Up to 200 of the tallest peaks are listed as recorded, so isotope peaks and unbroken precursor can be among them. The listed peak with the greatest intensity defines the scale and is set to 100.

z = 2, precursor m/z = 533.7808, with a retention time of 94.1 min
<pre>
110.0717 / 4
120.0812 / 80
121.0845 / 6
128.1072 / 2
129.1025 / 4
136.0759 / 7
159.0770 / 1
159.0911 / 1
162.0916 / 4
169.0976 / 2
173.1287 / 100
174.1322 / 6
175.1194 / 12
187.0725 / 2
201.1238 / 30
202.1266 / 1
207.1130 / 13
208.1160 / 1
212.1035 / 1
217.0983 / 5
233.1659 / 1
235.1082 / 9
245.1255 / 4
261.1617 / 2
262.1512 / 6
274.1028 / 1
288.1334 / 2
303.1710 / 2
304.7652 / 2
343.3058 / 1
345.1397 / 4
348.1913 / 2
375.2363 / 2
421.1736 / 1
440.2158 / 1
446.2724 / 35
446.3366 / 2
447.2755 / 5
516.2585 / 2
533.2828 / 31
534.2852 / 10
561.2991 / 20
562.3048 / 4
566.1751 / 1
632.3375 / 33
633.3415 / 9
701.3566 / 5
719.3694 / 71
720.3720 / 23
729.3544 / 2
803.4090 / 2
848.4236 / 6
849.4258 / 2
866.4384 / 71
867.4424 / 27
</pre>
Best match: SLFSADAISR (confidence 0.99)
Formula: C46H75N13O16
Calculated monoisotopic mass: 1065.5455 Da
Intensity explained: 88%
Cleavages seen: 8 of 9
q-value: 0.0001
Order taken from the database: S1-L2
Assignments:
- Imm-F, 120.0812
- Imm-F isotope, 121.0845
- int SA, 159.0770
- a2, 173.1287
- a2 isotope, 174.1322
- y1, 175.1194
- int AD, 187.0725
- b2, 201.1238
- b2 isotope, 202.1266
- int FS-CO, 207.1130
- int FS-CO isotope, 208.1160
- int FS-H2O, 217.0983
- int LF-CO, 233.1659
- int FS, 235.1082
- y2-NH3, 245.1255
- int LF, 261.1617
- y2, 262.1512
- int SAD, 274.1028
- int SADA, 345.1397
- b3, 348.1913
- y3, 375.2363
- int FSAD, 421.1736
- y4, 446.2724
- y4 isotope, 447.2755
- y5, 561.2991
- y5 isotope, 562.3048
- y6, 632.3375
- y6 isotope, 633.3415
- y7-H2O, 701.3566
- y7, 719.3694
- y7 isotope, 720.3720
- y8-H2O, 848.4236
- y8-H2O isotope, 849.4258
- y8, 866.4384
- y8 isotope, 867.4424

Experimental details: The protease here was trypsin. Tandem mass spectra were obtained on Q Exactive.